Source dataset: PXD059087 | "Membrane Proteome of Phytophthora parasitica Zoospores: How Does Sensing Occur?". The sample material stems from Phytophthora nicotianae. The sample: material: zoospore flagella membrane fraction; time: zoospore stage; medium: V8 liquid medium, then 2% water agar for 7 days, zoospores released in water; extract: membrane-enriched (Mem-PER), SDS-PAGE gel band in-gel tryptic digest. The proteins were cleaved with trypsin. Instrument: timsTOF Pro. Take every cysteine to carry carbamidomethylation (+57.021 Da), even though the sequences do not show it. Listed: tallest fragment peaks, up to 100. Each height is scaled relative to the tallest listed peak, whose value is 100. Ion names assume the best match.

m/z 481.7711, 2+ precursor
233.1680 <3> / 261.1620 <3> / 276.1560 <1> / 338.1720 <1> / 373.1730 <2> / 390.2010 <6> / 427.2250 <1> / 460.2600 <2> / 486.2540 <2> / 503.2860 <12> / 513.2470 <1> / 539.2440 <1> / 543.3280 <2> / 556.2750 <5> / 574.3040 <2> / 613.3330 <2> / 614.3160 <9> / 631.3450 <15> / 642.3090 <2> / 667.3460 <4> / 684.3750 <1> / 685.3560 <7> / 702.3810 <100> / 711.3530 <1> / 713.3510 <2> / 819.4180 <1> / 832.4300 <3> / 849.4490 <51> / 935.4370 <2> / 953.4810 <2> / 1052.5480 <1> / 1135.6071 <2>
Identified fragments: 276.1560 (y2+), 390.2010 (y3+), 503.2860 (y4+), 631.3450 (y5+), 702.3810 (y6+), 849.4490 (y7+), 261.1620 (b2+), 460.2600 (b4+), 373.1730 (y3-NH3+), 486.2540 (y4-NH3+), 613.3330 (y5-H2O+), 614.3160 (y5-NH3+), 684.3750 (y6-H2O+), 685.3560 (y6-NH3+), 832.4300 (y7-NH3+), 233.1680 (a2+)
Peptide matches:
- LFAQLNEK (99%)
Mods: none; Elemental formula: C44H71N11O13; Stretches of unproven order: E7-K8